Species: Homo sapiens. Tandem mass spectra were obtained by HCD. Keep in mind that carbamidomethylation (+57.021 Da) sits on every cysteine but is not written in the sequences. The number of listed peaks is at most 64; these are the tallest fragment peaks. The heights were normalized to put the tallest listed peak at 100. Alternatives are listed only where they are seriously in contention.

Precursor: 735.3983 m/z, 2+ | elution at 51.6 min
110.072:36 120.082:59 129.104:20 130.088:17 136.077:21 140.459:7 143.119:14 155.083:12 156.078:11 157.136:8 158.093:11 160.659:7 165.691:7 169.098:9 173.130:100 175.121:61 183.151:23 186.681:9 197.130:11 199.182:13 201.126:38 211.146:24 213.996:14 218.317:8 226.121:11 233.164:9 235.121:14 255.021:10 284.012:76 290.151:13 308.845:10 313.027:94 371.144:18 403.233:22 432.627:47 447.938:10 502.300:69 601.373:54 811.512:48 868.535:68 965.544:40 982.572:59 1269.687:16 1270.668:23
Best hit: [Acetyl]-VCSVNGPLVVLDR
How sure: secure
Alternative assignments: none close
PTMs: acetylation on the N-terminus
Monoisotopic mass: 1468.7708 Da
Share of listed intensity explained: 37%
Residues whose order the peaks leave open: V1-V4, P7-L8
Peak labels: {"y1-NH3": 158.09, "y1": 175.12, "y2": 290.15, "b3-H2O": 371.14, "y3": 403.23, "y4": 502.30, "y5": 601.37, "y7": 811.51, "y8": 868.54, "y9-NH3": 965.54, "y9": 982.57}